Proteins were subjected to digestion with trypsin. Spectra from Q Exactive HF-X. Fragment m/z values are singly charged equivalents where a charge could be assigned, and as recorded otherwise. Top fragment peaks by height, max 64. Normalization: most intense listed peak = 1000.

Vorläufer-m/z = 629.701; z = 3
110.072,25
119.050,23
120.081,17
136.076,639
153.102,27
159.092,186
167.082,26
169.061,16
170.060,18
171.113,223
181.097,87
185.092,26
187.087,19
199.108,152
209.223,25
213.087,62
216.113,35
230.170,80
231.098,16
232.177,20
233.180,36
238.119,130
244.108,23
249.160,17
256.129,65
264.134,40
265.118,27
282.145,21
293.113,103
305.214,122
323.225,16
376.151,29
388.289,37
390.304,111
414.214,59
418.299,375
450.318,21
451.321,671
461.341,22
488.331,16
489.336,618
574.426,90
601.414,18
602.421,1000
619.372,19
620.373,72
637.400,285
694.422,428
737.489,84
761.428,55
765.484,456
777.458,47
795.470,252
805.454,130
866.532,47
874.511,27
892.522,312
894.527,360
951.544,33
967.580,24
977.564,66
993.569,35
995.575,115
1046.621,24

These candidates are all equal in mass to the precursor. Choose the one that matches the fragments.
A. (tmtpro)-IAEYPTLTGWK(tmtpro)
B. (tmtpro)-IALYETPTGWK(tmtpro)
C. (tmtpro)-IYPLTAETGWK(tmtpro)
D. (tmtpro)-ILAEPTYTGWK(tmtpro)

The answer is B, (tmtpro)-IALYETPTGWK(tmtpro). Matched ions (b and y): 6 for A, 12 for B, 5 for C and 6 for D.

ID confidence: almost certain
Marked peaks:
451.321,y1 +K(tmtpro)
637.400,y2 +W
694.422,y3 +G
795.470,y4 +T
892.522,y5 +P
993.569,y6 +T
418.299,b1 +(tmtpro)-I
489.336,b2 +A
602.421,b3 +L
765.484,b4 +Y
894.527,b5 +E
995.575,b6 +T
620.373,y2-NH3
777.458,y4-H2O
874.511,y5-H2O
977.564,b6-H2O
390.304,a1
461.341,a2
574.426,a3
737.489,a4
866.532,a5
967.580,a6
171.113,int TP-CO
181.097,int TP-H2O
199.108,int TP
213.087,int ET-H2O
216.113,int GW-CO
231.098,int ET
238.119,int PTG-H2O
244.108,int GW
256.129,int PTG
265.118,int YE-CO
293.113,int YE
136.076,imm Y
159.092,imm W
305.214,intact tag